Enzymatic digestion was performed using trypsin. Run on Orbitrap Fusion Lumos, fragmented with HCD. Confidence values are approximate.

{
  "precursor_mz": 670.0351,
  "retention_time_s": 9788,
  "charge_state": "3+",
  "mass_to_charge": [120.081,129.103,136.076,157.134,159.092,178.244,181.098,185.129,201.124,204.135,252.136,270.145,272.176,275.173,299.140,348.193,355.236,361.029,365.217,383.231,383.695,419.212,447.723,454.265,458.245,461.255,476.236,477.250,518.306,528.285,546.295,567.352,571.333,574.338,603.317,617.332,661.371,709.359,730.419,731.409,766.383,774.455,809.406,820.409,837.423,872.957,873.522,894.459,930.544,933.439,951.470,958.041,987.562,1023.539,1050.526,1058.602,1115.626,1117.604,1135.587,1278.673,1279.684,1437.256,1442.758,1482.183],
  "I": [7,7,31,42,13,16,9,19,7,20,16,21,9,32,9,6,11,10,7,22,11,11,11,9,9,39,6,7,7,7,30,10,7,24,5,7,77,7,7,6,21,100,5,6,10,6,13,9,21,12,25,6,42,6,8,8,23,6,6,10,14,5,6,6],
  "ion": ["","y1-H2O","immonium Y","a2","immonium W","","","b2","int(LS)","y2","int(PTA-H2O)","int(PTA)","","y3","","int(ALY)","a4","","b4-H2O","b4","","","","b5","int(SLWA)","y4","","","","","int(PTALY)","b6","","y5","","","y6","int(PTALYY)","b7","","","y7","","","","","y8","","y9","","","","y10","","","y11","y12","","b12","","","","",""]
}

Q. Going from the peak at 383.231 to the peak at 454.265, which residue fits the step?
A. A gap of 71.034 fits alanine (A), residue mass 71.037.

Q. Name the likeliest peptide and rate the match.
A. ALPTALYYGAGGVLSLWAGK [99%]

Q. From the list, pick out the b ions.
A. b2, b4, b5, b6, b7 and b12.

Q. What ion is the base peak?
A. The peak at m/z 774.455 is y7: the last 7 residues (LSLWAGK), charge 1+.